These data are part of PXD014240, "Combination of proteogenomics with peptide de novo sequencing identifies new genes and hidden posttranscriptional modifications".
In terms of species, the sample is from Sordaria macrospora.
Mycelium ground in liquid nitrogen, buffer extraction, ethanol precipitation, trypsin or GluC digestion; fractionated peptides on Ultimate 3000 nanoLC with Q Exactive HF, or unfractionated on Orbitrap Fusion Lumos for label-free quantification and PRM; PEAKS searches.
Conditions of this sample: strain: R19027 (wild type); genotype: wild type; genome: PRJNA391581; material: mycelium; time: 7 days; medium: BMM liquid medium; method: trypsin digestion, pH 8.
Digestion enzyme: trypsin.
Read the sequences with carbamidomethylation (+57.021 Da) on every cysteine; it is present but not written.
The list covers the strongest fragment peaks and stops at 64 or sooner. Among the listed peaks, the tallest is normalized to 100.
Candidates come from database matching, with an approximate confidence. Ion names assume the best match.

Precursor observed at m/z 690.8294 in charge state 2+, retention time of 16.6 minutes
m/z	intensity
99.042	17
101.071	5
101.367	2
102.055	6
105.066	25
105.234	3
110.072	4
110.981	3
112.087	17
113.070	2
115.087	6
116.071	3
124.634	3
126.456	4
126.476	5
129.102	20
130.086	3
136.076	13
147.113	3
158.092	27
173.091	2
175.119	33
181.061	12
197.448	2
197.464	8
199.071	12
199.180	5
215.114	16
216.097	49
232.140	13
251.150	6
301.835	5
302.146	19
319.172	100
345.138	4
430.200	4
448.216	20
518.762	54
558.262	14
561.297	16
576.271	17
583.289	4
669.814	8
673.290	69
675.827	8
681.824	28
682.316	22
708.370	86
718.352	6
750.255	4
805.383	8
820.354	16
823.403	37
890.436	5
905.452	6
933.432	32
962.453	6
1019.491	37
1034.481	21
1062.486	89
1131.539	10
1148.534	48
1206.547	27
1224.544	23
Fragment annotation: 319.172 = y3; 1062.486 = b9; 708.370 = y6; 673.290 = b6; 518.762 = y9++; 216.097 = b2; 1148.534 = y10-NH3; 823.403 = y7; 1019.491 = y9-NH3; 175.119 = y1; 933.432 = b8; 681.824 = precursor-H2O++; 158.092 = y1-NH3; 1206.547 = b11; 682.316 = precursor-NH3++; 448.216 = y4; 302.146 = y3-NH3; 112.087 = imm. R-NH3; 820.354 = b7; 215.114 = y2-NH3; 561.297 = y5; 558.262 = b5; 232.140 = y2; 199.071 = b2-NH3; 805.383 = y7-H2O; 102.055 = imm. E; 962.453 = y8-NH3; 905.452 = a8; 101.071 = imm. Q; 345.138 = b3; 583.289 = y10++; 430.200 = y4-H2O
Candidate: SQEGRDFLESGR
How sure: 0.99
Runners-up: none close
Modified residues: none; Precursor mass error: +0.9 ppm; Intensity explained: 78%; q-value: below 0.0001; Source protein: protein-L-isoaspartate(D-aspartate) O-methyltransferase (SMACR_07566, A0A8S8ZZR7); Protein's organism: Sordaria macrospora; Neutral mass: 1379.644 Da; Order not fixed by the main ion series: S1-Q2, G4-R5